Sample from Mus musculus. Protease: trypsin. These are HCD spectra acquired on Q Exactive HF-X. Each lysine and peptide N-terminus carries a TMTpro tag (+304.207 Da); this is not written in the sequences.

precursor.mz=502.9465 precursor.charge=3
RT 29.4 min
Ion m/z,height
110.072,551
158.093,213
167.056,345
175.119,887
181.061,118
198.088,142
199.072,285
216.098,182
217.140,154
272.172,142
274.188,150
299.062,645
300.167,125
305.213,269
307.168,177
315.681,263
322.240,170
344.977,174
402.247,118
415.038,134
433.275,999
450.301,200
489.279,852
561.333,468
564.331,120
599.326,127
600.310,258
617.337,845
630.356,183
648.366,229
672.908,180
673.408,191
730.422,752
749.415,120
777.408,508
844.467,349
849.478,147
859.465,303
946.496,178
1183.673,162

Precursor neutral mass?
1505.818 Da [(m/z − 1.00728) × 3].

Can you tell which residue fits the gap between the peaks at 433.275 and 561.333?
The distance between the peaks is 128.058, which fits the residue mass of glutamine (Q), 128.059.

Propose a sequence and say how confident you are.
QQSELQSQVR, 99%

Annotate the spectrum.
158.093 → y1-NH3
175.119 → y1
198.088 → QS-H2O internal
216.098 → QS internal
274.188 → y2
300.167 → y5-H2O 2+
305.213 → whole tag
402.247 → y3
433.275 → b1
489.279 → y4
561.333 → b2
599.326 → y5-H2O
600.310 → y5-NH3
617.337 → y5
630.356 → b3-H2O
648.366 → b3
730.422 → y6
749.415 → a4
777.408 → b4
859.465 → y7
946.496 → y8